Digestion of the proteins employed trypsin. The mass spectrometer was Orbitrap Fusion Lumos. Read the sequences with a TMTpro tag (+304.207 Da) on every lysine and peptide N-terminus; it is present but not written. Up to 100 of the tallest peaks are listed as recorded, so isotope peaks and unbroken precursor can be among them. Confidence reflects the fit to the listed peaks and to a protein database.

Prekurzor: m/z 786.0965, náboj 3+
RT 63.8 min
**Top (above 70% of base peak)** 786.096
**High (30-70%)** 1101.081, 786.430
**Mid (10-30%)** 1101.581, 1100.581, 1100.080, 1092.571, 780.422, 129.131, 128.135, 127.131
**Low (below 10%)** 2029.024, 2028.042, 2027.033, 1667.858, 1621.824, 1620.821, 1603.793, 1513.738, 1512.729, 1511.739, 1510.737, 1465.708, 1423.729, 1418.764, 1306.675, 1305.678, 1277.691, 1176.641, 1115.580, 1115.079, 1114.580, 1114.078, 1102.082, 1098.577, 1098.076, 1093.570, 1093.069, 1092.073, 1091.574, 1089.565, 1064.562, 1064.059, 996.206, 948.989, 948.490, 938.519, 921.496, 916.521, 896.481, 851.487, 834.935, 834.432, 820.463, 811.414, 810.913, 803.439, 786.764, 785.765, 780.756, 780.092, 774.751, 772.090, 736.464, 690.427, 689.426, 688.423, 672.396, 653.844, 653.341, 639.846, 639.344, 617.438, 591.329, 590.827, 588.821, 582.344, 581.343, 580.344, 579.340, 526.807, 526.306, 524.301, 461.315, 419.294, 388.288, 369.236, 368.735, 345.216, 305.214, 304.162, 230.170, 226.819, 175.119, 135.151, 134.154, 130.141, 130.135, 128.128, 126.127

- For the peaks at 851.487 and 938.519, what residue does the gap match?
  The interval measures 87.032 and matches serine (S), residue mass 87.032.

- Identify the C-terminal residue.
  Arginine, written R.

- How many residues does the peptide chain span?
  It has 14 residues.

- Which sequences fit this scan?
  * RLDMLNEELSDKER 99%

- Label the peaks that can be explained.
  [(126.127, "reporter"), (127.131, "reporter"), (128.128, "reporter"), (128.135, "reporter"), (129.131, "reporter"), (130.135, "reporter"), (130.141, "reporter"), (134.154, "reporter"), (135.151, "reporter"), (175.119, "y(1)"), (304.162, "y(2)"), (305.214, "tag ion"), (345.216, "b(3)²⁺"), (368.735, "y(3)²⁺"), (369.236, "y(3)²⁺ 13C"), (461.315, "b(1)"), (524.301, "b(6)²⁺"), (526.306, "y(6)²⁺"), (526.807, "y(6)²⁺ 13C"), (588.821, "b(7)²⁺"), (590.827, "y(7)²⁺"), (591.329, "y(7)²⁺ 13C"), (653.341, "b(8)²⁺"), (653.844, "b(8)²⁺ 13C"), (672.396, "b(3)-NH3"), (689.426, "b(3)"), (690.427, "b(3) 13C"), (736.464, "y(3)"), (780.092, "parent-H2O³⁺"), (780.422, "parent-NH3³⁺"), (780.756, "parent-NH3³⁺ 13C"), (786.096, "parent³⁺"), (786.430, "parent³⁺ 13C"), (786.764, "parent³⁺ 13C2"), (803.439, "b(4)-NH3"), (810.913, "b(11)²⁺"), (811.414, "b(11)²⁺ 13C"), (820.463, "b(4)"), (834.432, "y(11)²⁺"), (834.935, "y(11)²⁺ 13C"), (851.487, "y(4)"), (916.521, "b(5)-NH3"), (921.496, "y(5)-NH3"), (938.519, "y(5)"), (948.490, "y(13)²⁺"), (948.989, "y(13)²⁺ 13C"), (1091.574, "b(13)²⁺"), (1092.073, "b(13)²⁺ 13C"), (1092.571, "b(13)²⁺ 13C2"), (1093.069, "b(13)²⁺ 13C3"), (1176.641, "b(7)"), (1305.678, "b(8)"), (1306.675, "b(8) 13C"), (1418.764, "b(9)"), (1423.729, "y(9)"), (1603.793, "b(11)-NH3"), (1620.821, "b(11)"), (1621.824, "b(11) 13C"), (1667.858, "y(11)")]

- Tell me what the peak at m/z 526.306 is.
  m/z 526.306 = y(6)²⁺; the last 6 residues (LSDKER), charge 2+.

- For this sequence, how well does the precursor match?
  We calculate m/z 786.0977, so the error is -1.6 ppm.

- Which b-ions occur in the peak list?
  b1, b3, b4, b6, b7, b8, b9, b11 and b13.